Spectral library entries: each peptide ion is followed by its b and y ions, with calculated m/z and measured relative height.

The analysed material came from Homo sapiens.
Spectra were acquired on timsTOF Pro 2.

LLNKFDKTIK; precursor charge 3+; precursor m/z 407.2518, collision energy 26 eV
- [361.245]=60 = y3
- [440.269]=16 = y7++
- [489.340]=63 = y4
- [497.290]=100 = y8++
- [537.321]=63 = b9++
- [553.832]=57 = y9++
- [604.366]=14 = y5
- [616.382]=36 = b5
- [731.409]=14 = b6
- [751.435]=60 = y6
- [879.530]=69 = y7

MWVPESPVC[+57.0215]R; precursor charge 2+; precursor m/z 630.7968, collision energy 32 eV
- [318.127]=67 = b2
- [417.195]=17 = b3
- [434.218]=4 = y3
- [514.248]=12 = b4
- [531.271]=23 = y4
- [618.303]=38 = y5
- [747.345]=18 = y6
- [827.376]=14 = b7
- [844.398]=100 = y7
- [943.467]=32 = y8
- [1129.546]=4 = y9

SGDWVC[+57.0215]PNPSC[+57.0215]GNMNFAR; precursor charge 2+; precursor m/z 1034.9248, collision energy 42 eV
- [246.156]=27 = y2
- [393.224]=58 = y3
- [446.167]=76 = b4
- [507.267]=52 = y4
- [545.235]=100 = b5
- [638.308]=27 = y5
- [705.266]=57 = b6
- [752.351]=14 = y6
- [802.319]=12 = b7
- [809.372]=47 = y7
- [916.362]=12 = b8
- [969.403]=13 = y8
- [1013.415]=25 = b9
- [1100.447]=43 = b10
- [1153.488]=59 = y10
- [1260.477]=12 = b11
- [1267.531]=42 = y11
- [1317.499]=14 = b12
- [1364.583]=51 = y12
- [1524.614]=36 = y13
- [1562.582]=13 = b14
- [1623.682]=47 = y14

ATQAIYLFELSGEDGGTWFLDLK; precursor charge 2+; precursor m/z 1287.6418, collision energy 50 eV
- [301.151]=50 = b3
- [372.188]=50 = b4
- [375.224]=56 = y3
- [485.272]=10 = b5
- [488.308]=30 = y4
- [635.376]=100 = y5
- [648.335]=10 = b6
- [761.419]=26 = b7
- [821.456]=21 = y6
- [908.488]=10 = b8
- [922.503]=34 = y7
- [979.525]=12 = y8
- [1036.546]=10 = y9
- [1037.530]=47 = b9
- [1151.573]=28 = y10
- [1237.646]=23 = b11
- [1280.616]=51 = y11
- [1294.668]=23 = b12
- [1337.637]=20 = y12
- [1423.710]=10 = b13
- [1424.669]=10 = y13
- [1537.753]=34 = y14
- [1652.780]=10 = b16
- [1666.796]=20 = y15

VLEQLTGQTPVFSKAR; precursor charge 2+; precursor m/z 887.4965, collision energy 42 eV
- [246.156]=52 = y2
- [342.202]=60 = b3
- [374.251]=93 = y3
- [461.283]=41 = y4
- [470.261]=74 = b4
- [583.345]=17 = b5
- [608.352]=100 = y5
- [684.393]=57 = b6
- [741.414]=41 = b7
- [804.473]=91 = y7
- [905.520]=22 = y8
- [970.520]=19 = b9
- [1033.579]=40 = y9
- [1090.600]=88 = y10
- [1191.648]=79 = y11
- [1304.732]=60 = y12
- [1400.742]=53 = b13
- [1432.791]=19 = y13
- [1528.837]=21 = b14
- [1561.833]=17 = y14

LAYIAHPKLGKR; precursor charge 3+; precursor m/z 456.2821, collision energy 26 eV
- [301.211]=41 = y5++
- [348.192]=36 = b3
- [349.737]=33 = y6++
- [418.267]=22 = y7++
- [453.785]=27 = y8++
- [473.319]=58 = y4
- [510.327]=72 = y9++
- [532.313]=37 = b5
- [591.859]=40 = y10++
- [601.414]=42 = y5
- [627.378]=31 = y11++
- [669.372]=23 = b6
- [698.467]=100 = y6
- [835.526]=19 = y7
- [906.563]=27 = y8
- [1019.647]=6 = y9

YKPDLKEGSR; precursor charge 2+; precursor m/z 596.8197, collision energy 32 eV
- [292.166]=36 = b2
- [319.172]=41 = y3
- [448.215]=48 = y4
- [576.310]=27 = y5
- [689.394]=37 = y6
- [804.421]=16 = y7
- [874.467]=7 = b7
- [901.474]=100 = y8

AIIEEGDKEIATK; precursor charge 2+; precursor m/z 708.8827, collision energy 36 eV
- [298.213]=43 = b3
- [319.198]=100 = y3
- [427.255]=42 = b4
- [432.282]=81 = y4
- [561.324]=19 = y5
- [689.419]=53 = y6
- [804.446]=74 = y7
- [856.441]=51 = b8
- [861.468]=77 = y8
- [985.484]=43 = b9
- [990.510]=21 = y9
- [1098.568]=43 = b10
- [1119.553]=91 = y10
- [1169.605]=49 = b11
- [1232.637]=92 = y11

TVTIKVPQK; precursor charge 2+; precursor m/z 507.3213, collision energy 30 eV
- [302.171]=25 = b3
- [372.224]=100 = y3
- [415.255]=45 = b4
- [471.293]=28 = y4
- [599.388]=65 = y5
- [712.472]=59 = y6
- [813.519]=11 = y7

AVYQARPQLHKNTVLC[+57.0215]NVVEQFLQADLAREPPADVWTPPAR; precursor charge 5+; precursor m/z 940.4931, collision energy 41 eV
- [334.176]=56 = b3
- [440.262]=97 = y4
- [541.309]=69 = y5
- [603.817]=26 = y11++
- [689.373]=63 = b6
- [727.389]=62 = y6
- [754.410]=100 = b13++
- [781.907]=11 = y14++
- [826.457]=13 = y7
- [838.449]=66 = y15++
- [860.486]=95 = b15++
- [895.963]=57 = y16++
- [941.484]=25 = y8
- [995.511]=70 = y18++
- [1027.568]=30 = b9
- [1047.057]=30 = b18++
- [1052.053]=31 = y19++
- [1096.591]=55 = b19++
- [1109.574]=29 = y10
- [1125.587]=13 = y20++
- [1161.113]=13 = b20++
- [1164.627]=70 = b10
- [1189.616]=24 = y21++
- [1206.627]=38 = y11
- [1225.142]=29 = b21++
- [1254.138]=28 = y22++
- [1303.672]=44 = y23++
- [1568.822]=11 = b27++

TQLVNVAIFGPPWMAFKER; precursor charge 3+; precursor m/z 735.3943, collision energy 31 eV
- [230.114]=100 = b2
- [343.198]=58 = b3
- [442.266]=9 = b4
- [532.771]=10 = y8++
- [556.309]=13 = b5
- [581.297]=44 = y9++
- [609.808]=26 = y10++
- [655.377]=47 = b6
- [683.342]=20 = y11++
- [739.884]=47 = y12++
- [775.403]=65 = y13++
- [781.403]=44 = y6
- [824.937]=55 = y14++
- [839.499]=46 = b8
- [881.958]=51 = y15++
- [931.493]=38 = y16++
- [967.482]=31 = y7
- [986.567]=20 = b9
- [988.035]=29 = y17++
- [1043.588]=22 = b10
- [1064.535]=63 = y8
- [1161.587]=10 = y9
- [1218.609]=9 = y10
- [1365.677]=38 = y11

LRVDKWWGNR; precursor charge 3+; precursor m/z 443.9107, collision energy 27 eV
- [270.192]=17 = b2
- [289.162]=36 = y2
- [346.183]=69 = y3
- [369.261]=18 = b3
- [484.288]=47 = b4
- [492.774]=4 = b7++
- [530.770]=19 = y8++
- [532.263]=100 = y4
- [608.820]=9 = y9++
- [612.383]=42 = b5
- [718.342]=18 = y5
- [798.462]=23 = b6